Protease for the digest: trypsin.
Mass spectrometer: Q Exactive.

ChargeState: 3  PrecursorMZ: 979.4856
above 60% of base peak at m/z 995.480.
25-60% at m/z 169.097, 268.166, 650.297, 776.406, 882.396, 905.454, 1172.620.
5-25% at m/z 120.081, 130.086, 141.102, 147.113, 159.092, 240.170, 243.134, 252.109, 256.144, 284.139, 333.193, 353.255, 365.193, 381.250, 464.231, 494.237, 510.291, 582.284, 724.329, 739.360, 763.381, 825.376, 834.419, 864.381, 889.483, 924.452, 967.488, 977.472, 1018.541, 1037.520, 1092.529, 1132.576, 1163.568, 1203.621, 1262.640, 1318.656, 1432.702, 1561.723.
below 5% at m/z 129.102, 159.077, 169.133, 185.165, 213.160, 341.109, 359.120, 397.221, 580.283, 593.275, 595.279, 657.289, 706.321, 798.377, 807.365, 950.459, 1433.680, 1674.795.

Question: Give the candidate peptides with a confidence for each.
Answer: NHLETETGIPAVIENDANIAALGEMWK [near certain, 99%]

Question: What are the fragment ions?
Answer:
m/z 147.113: y1
m/z 333.193: y2
m/z 464.231: y3
m/z 593.275: y4
m/z 650.297: y5
m/z 763.381: y6
m/z 834.419: y7
m/z 905.454: y8
m/z 1018.541: y9
m/z 1132.576: y10
m/z 1203.621: y11
m/z 1318.656: y12
m/z 1432.702: y13
m/z 1561.723: y14
m/z 252.109: b2
m/z 365.193: b3
m/z 494.237: b4
m/z 595.279: b5
m/z 724.329: b6
m/z 825.376: b7
m/z 882.396: b8
m/z 995.480: b9
m/z 1092.529: b10
m/z 1163.568: b11
m/z 582.284: b11^2+
m/z 1262.640: b12
m/z 129.102: y1-H2O
m/z 130.086: y1-NH3
m/z 706.321: b6-H2O
m/z 807.365: b7-H2O
m/z 864.381: b8-H2O
m/z 977.472: b9-H2O
m/z 967.488: a9
m/z 141.102: internal-PA-CO
m/z 159.077: internal-TG
m/z 169.097: internal-PA
m/z 185.165: internal-VI-CO
m/z 213.160: internal-VI
m/z 243.134: internal-LE
m/z 268.166: internal-GIP
m/z 341.109: internal-END-H2O
m/z 359.120: internal-END
m/z 381.250: internal-IPAV
m/z 510.291: internal-PAVIE
m/z 159.092: Imm-W